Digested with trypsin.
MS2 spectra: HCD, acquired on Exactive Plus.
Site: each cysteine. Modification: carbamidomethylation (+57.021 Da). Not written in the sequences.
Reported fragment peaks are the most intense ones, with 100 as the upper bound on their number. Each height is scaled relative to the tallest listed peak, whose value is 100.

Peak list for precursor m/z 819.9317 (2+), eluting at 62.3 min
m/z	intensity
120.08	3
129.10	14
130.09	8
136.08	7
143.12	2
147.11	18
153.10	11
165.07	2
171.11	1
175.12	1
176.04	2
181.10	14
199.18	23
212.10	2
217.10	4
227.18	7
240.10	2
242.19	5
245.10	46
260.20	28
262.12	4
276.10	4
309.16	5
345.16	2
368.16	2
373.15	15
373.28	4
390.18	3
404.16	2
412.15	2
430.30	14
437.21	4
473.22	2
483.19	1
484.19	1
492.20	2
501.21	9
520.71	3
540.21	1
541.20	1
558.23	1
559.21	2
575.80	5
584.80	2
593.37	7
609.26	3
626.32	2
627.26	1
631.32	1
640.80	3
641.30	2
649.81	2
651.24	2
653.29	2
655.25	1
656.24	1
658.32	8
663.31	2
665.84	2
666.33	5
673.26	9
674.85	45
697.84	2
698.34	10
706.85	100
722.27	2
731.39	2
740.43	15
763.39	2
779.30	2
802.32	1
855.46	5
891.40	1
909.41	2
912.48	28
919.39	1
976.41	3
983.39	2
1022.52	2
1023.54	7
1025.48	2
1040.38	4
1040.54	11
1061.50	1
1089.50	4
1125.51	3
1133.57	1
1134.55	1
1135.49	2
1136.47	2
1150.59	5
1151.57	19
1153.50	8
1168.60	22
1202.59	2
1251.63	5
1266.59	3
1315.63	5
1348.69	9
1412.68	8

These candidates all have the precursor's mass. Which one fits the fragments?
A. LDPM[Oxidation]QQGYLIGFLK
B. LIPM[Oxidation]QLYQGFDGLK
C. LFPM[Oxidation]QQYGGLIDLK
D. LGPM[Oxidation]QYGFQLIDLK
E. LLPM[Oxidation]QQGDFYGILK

Selected: E, LLPM[Oxidation]QQGDFYGILK. How many b and y ions does each candidate match? 3 for A, 11 for B, 4 for C, 5 for D and 18 for E.

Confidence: 99%
Fragment ions:
y(1) 147.11
y(2) 260.20
y(3) 373.28
y(4) 430.30
y(5) 593.37
y(6) 740.43
y(7) 855.46
y(8) 912.48
y(9) 1040.54
y(10) 1168.60
y(10)²⁺ 584.80
y(11) 1315.63
y(11)²⁺ 658.32
y(12) 1412.68
y(12)²⁺ 706.85
y(13)²⁺ 763.39
b(2) 227.18
b(11) 1266.59
y(1)-H2O 129.10
y(1)-NH3 130.09
y(2)-H2O 242.19
y(10)-H2O 1150.59
y(10)-NH3 1151.57
y(10)-H2O²⁺ 575.80
y(11)-CH4SO 1251.63
y(11)-CH4SO²⁺ 626.32
y(11)-NH3²⁺ 649.81
y(12)-CH4SO 1348.69
y(12)-CH4SO²⁺ 674.85
y(12)-H2O²⁺ 697.84
y(12)-NH3²⁺ 698.34
y(13)-CH4SO²⁺ 731.39
b(11)-CH4SO 1202.59
a(2) 199.18
internal-GI-CO 143.12
internal-GI 171.11
internal-PM[Oxidation]-CO 217.10
internal-PM[Oxidation] 245.10
internal-M[Oxidation]Q 276.10
internal-FYG 368.16
internal-PM[Oxidation]Q 373.15
internal-M[Oxidation]QQ 404.16
internal-PM[Oxidation]QQ 501.21
internal-PM[Oxidation]QQG 558.23
internal-PM[Oxidation]QQGD 673.26
imm. F 120.08
imm. Y 136.08